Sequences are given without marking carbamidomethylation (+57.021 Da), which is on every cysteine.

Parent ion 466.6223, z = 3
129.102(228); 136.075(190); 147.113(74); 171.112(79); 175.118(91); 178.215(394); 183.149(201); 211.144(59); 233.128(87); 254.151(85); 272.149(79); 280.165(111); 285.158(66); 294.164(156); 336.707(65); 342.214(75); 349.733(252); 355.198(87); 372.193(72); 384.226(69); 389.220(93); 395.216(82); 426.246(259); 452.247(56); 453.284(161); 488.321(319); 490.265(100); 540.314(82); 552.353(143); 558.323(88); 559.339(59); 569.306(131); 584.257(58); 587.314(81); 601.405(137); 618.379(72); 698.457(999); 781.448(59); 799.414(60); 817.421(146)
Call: YKPTPIPIK[GG]VK
Reliability: 95%
Modified residues: a diglycine remnant of ubiquitin on K9
Molecular formula: C67H112N16O16
Theoretical neutral mass: 1396.8442 Da
Mass error: +0.6 ppm
Share of listed intensity explained: 62%
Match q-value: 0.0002
From protein: Desmoglein-2 (DSG2, Q14126)
Location: 368-378
Species: Homo sapiens
Precursor neutral mass: 1396.845 Da
Order not fixed by the main ion series: Y1-P3, K9-V10
Ions assigned:
129.102	y1-H2O
136.075	imm Y
147.113	y1
183.149	int(PI-CO)
211.144	int(PI)
285.158	b5-H2O^2
294.164	b5^2
342.214	int(K[GG]V)
349.733	y5^2
372.193	b3-NH3
389.220	b3
453.284	int(PIK[GG])
488.321	y3
490.265	b4
552.353	int(PIK[GG]V)
569.306	b5-H2O
587.314	b5
601.405	y4
698.457	y5

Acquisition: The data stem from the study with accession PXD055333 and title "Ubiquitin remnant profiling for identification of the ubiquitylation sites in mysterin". The biological material was derived from Homo sapiens. Sample details: strain: HEK293T; material: cells; genotype: mysterin wild type overexpression; extract: K-ε-GG ubiquitin remnant peptide enrichment. For digestion, trypsin was used. Data were collected with HCD fragmentation on Orbitrap Fusion Lumos.